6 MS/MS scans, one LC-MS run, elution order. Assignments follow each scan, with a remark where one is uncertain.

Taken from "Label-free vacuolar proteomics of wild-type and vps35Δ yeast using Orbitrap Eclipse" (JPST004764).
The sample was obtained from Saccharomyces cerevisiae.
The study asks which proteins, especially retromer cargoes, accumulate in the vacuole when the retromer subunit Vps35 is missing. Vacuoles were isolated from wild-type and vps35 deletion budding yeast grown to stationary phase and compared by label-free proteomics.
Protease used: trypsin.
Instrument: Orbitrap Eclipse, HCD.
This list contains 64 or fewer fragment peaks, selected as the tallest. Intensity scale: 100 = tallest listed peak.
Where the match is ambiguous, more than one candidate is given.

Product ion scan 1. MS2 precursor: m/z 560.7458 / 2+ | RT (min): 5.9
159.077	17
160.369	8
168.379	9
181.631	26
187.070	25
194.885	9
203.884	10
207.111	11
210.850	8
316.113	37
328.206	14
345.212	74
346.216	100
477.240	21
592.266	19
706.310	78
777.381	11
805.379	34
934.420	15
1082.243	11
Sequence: DAEVNN[+0.9840]GSSAR
Certainty: 99%
Could also be: none found
Formula: C42H69N15O21 | Monoisotopic mass: 1119.4792 Da | Matched intensity: 46% | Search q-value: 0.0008 | Protein: Heat shock protein STI1 (STI1, P15705)
Peak annotations: {"y5": 477.240, "y6": 592.266, "y7": 706.310, "y8": 805.379, "y9": 934.420, "b2": 187.070, "b3": 316.113, "a2": 159.077}

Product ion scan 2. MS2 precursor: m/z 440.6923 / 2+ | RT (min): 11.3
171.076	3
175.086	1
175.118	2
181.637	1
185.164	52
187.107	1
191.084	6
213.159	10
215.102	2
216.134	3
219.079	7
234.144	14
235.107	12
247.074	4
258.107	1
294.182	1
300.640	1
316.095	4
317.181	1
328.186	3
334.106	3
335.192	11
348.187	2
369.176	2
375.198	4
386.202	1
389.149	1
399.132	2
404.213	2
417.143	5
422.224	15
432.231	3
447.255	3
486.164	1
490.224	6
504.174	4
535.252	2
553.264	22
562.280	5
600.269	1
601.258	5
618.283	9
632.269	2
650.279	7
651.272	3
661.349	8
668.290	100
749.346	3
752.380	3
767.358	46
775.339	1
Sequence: DFQDAER
Certainty: 70%
Could also be: none found
Peak annotations: {"y1": 175.118, "y3": 375.198, "y4": 490.224, "y5": 618.283, "y5-H2O": 600.269, "y5-NH3": 601.258, "y5-H2O^2": 300.640, "a2": 235.107}

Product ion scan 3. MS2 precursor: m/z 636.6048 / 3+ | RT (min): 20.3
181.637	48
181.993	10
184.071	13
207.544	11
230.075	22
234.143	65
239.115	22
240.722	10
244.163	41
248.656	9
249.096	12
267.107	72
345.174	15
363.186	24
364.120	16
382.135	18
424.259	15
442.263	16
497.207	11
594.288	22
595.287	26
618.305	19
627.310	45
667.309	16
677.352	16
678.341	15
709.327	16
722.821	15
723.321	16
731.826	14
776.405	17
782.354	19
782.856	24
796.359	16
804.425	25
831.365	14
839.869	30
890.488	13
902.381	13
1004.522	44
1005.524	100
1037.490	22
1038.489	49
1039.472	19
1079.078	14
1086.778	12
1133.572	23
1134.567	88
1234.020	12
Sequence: NDDTEYDNHSFQPTPK
Certainty: 90%
Could also be: none found
Formula: C81H114N22O32 | Monoisotopic mass: 1906.7969 Da | Matched intensity: 28% | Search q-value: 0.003 | Protein: Phospholipid-transporting ATPase DNF1 (DNF1, P32660) | Specificity: one end was not made by the enzyme
Peak annotations: {"y2": 244.163, "y4": 442.263, "y7": 804.425, "y11^2": 667.309, "y12^2": 731.826, "y13^2": 782.354, "y14^2": 839.869, "b2": 230.075, "y4-H2O": 424.259, "y9-H2O": 1037.490, "y9-NH3": 1038.489, "y12-H2O^2": 722.821, "y12-NH3^2": 723.321, "y14-NH3^2": 831.365, "y13^2+i": 782.856}

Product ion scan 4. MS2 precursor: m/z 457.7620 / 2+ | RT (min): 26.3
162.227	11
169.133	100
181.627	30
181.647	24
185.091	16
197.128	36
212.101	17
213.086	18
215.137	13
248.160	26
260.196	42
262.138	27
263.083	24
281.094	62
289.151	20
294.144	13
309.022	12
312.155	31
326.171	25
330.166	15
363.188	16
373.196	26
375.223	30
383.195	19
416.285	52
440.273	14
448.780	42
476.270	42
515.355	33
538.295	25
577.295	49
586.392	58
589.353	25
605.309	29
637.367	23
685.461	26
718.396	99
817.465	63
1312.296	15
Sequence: PVELTLDK
Certainty: 99%
Could also be: none found
Formula: C41H71N9O14 | Monoisotopic mass: 913.5120 Da | Matched intensity: 40% | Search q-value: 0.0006 | Protein: Altered inheritance of mitochondria protein 6 (AIM6, Q07716) | Specificity: one end was not made by the enzyme
Peak annotations: {"y2": 262.138, "y3": 375.223, "y4": 476.270, "y5": 589.353, "y6": 718.396, "y7": 817.465, "b2": 197.128, "b3": 326.171, "a2": 169.133, "internal-TLD-H2O": 312.155, "internal-TLD": 330.166}

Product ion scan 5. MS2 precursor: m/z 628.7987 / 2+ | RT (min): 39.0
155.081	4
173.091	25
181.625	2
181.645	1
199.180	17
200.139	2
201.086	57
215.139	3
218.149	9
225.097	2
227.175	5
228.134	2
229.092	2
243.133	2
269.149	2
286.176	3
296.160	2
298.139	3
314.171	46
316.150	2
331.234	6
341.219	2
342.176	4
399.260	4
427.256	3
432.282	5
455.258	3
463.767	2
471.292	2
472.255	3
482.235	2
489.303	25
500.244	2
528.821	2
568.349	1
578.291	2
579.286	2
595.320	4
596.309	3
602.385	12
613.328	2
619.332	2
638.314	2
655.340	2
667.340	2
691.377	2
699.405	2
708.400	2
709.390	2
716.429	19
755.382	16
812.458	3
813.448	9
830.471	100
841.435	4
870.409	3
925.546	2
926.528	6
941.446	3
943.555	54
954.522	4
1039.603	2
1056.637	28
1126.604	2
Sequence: DSIADPWPEAR
Certainty: 30%
Could also be: none found
Peak annotations: {"y4": 472.255, "y6": 755.382, "y7": 870.409, "y8": 941.446, "b3": 316.150, "b3-H2O": 298.139}

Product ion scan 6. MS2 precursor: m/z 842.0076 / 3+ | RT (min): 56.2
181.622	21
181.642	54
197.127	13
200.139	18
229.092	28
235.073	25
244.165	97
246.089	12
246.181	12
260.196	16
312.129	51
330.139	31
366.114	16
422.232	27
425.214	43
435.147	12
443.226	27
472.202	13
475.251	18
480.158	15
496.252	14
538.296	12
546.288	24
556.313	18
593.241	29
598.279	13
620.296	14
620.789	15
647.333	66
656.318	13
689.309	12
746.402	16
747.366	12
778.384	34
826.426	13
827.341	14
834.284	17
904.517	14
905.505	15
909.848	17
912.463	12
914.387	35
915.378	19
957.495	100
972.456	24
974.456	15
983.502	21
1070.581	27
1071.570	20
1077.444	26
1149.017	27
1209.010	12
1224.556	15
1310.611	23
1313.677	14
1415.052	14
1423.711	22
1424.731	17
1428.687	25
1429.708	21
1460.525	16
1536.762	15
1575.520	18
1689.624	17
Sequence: M[+15.9949]SMNLIDGFDC[+57.0215]FYSTDDHDPK
Certainty: 90%
Could also be: MSM[+15.9949]NLIDGFDC[+57.0215]FYSTDDHDPK, probability 10%
Same sequence; the site is what is uncertain.
Formula: C107H154N26O39S3 | Monoisotopic mass: 2523.0029 Da | Matched intensity: 21% | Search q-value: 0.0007 | Protein: Vacuolar v-SNARE NYV1 (NYV1, Q12255)
Peak annotations under the best match: {"y2": 244.165, "y4": 496.252, "y7": 827.341, "y8": 914.387, "y9": 1077.444, "y15^2": 909.848, "b2": 235.073, "b3": 366.114, "b4": 480.158, "b5": 593.241, "b6-NH3": 689.309, "internal-DGFD": 435.147}